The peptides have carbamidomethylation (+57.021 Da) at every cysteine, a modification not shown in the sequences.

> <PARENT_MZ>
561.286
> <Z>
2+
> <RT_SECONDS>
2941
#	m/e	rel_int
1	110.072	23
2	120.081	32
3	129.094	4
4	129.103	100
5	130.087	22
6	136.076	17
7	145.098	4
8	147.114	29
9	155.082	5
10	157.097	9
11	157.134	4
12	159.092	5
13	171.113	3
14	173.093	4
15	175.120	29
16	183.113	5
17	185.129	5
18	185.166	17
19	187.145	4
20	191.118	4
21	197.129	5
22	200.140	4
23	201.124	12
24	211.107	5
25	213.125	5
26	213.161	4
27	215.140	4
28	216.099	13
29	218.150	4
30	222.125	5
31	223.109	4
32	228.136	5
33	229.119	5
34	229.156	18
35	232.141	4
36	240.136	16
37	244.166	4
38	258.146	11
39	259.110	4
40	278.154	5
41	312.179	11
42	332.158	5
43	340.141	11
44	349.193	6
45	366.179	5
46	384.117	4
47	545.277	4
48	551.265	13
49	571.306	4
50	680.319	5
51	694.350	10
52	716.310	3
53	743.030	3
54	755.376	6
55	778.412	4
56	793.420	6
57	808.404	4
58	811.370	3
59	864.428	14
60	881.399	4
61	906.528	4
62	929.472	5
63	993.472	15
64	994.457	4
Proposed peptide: KEALEW[Oxidation]AMK
Estimated probability: 80%
Could also be: KEALEWAM[Oxidation]K [15%]
Protein match: Protein transport protein Sec16B (SEC16B, Q96JE7)
Annotated peaks (best match):
- 129.103: y1-H2O
- 130.087: y1-NH3
- 147.114: y1
- 159.092: imm(W)
- 213.125: b4-NH3²⁺
- 240.136: b2-H2O
- 258.146: b2
- 278.154: y2
- 332.158: y3-NH3
- 349.193: y3
- 551.265: y4
- 571.306: b5
- 680.319: y5
- 755.376: b6-H2O
- 864.428: y7
- 993.472: y8

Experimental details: Taxon: Homo sapiens. Protease for the digest: trypsin. The technique used to fragment the peptides was HCD.